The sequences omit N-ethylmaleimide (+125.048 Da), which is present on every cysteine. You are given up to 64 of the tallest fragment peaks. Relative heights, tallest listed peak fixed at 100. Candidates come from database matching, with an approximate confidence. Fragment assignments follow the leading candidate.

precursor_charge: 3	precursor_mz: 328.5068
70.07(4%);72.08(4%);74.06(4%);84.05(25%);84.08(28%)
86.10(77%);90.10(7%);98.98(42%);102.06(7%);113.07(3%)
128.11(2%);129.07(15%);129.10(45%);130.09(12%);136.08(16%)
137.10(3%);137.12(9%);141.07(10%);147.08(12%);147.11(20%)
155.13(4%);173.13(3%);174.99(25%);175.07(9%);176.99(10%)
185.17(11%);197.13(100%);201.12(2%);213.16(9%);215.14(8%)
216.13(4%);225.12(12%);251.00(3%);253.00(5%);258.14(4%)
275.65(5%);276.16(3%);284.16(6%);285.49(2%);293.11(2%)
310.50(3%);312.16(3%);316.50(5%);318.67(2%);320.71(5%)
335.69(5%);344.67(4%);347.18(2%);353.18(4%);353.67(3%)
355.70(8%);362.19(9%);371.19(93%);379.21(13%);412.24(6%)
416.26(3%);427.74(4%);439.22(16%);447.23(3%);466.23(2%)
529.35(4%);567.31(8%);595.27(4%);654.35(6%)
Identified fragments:
147.11,y1 +K
74.06,y1(2+)
276.16,y2 +E
439.22,y3 +Y
567.31,y4 +K
284.16,y4(2+)
654.35,y5 +S
371.19,y6(2+) +S
427.74,y7(2+) +L
285.49,y7(3+)
129.10,y1-H2O
130.09,y1-NH3
258.14,y2-H2O
275.65,y4-NH3(2+)
318.67,y5-H2O(2+)
362.19,y6-H2O(2+)
225.12,b2-H2O
312.16,b3-H2O
102.06,a1
215.14,a2
147.08,internal SS-CO
173.13,internal LS-CO
175.07,internal SS
201.12,internal LS
216.13,internal SK
293.11,internal YE
466.23,internal SSKY
84.05,immonium E-H2O
84.08,immonium K-NH3
86.10,immonium L/I
136.08,immonium Y
Assignment: ELSSKYEK - 99%
Modified residues: none
Theoretical neutral mass: 982.4971 Da
Mass error: +1.5 ppm
Explained intensity: 57%
Cleavages seen: 7 of 7
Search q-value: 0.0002
Observed mass: 982.499 Da
Stretches of unproven order: none

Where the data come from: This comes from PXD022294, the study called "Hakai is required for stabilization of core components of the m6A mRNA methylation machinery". The sample is from Drosophila melanogaster. Sample details: strain: S2R+; material: cells; silac mix: Hakai knockdown (heavy) vs lacZ control knockdown (light), forward. Peptides were generated by digestion with trypsin. The instrument was Q Exactive Plus, and the fragmentation method was HCD.